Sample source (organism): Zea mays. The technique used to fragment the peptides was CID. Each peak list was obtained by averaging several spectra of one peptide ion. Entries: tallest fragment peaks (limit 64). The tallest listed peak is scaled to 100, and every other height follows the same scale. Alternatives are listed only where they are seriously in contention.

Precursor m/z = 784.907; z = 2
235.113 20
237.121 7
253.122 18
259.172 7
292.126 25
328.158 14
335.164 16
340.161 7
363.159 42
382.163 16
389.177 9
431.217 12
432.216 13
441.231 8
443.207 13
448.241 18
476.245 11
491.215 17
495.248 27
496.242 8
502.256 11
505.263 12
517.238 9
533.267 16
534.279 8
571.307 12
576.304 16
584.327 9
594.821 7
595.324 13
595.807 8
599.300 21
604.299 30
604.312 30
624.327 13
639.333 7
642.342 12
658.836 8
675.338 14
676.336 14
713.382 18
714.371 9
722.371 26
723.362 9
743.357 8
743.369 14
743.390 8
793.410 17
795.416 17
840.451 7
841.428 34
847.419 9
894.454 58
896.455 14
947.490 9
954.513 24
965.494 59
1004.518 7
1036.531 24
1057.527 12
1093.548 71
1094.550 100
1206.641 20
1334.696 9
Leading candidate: AYGAIGAATAQVLEPH
Conf.: firm
Modified residues: none
Elemental formula: C70H109N19O22
Assignments: 1093.548 -> y11, 965.494 -> y9, 894.454 -> y8, 363.159 -> b4, 604.312 -> b7, 495.248 -> y4, 722.371 -> y6, 292.126 -> b3, 1036.531 -> y10, 1206.641 -> y12, 235.113 -> y2-18, 253.122 -> y2, 793.410 -> y7, 576.304 -> y5-18, 382.163 -> y3, 533.267 -> b6, 335.164 -> a4, 675.338 -> b8, 1057.527 -> b12-17, 505.263 -> a6, 476.245 -> b5, 847.419 -> b10, 1334.696 -> y14, 947.490 -> y9-18, 658.836 -> y14-18^2, 496.242 -> y4 M+1, 534.279 -> b6 M+1, 639.333 -> y13^2, 594.821 -> y12-18^2